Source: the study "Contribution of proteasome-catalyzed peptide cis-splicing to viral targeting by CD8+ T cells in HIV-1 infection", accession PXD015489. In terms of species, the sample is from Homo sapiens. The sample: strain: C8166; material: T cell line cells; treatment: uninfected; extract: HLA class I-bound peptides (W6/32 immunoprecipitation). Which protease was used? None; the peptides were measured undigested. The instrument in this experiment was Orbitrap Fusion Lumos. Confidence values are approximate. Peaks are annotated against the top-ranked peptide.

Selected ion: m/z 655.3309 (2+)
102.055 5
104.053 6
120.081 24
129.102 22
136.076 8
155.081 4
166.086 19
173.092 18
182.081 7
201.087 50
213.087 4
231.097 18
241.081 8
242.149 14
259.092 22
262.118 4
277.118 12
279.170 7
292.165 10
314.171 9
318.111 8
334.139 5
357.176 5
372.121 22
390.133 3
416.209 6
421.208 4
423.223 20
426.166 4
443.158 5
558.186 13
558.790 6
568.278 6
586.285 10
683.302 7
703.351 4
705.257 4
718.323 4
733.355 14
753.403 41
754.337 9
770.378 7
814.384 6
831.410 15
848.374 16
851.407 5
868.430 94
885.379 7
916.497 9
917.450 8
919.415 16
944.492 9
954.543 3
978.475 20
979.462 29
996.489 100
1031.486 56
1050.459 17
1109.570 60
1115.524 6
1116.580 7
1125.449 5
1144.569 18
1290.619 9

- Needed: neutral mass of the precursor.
  A neutral mass of 1308.647 Da follows from (m/z − 1.00728) × 2.

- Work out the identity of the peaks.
  y8	996.489
y7	868.430
y9	1109.570
b9	1031.486
b2	201.087
y6	753.403
y8-NH3	979.462
immonium F	120.081
y8-H2O	978.475
y1	166.086
a2	173.092
b10	1144.569
internal IQ	242.149
b3	314.171
b8	917.450
b7	770.378
y2	279.170
a10	1116.580
internal IQD	357.176
immonium E	102.055
y7-NH3	851.407
internal FN	262.118

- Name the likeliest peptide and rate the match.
  AEIQDGRFNLF
Match confidence: confident, 99%

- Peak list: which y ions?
  y1, y2, y6, y7, y8 and y9.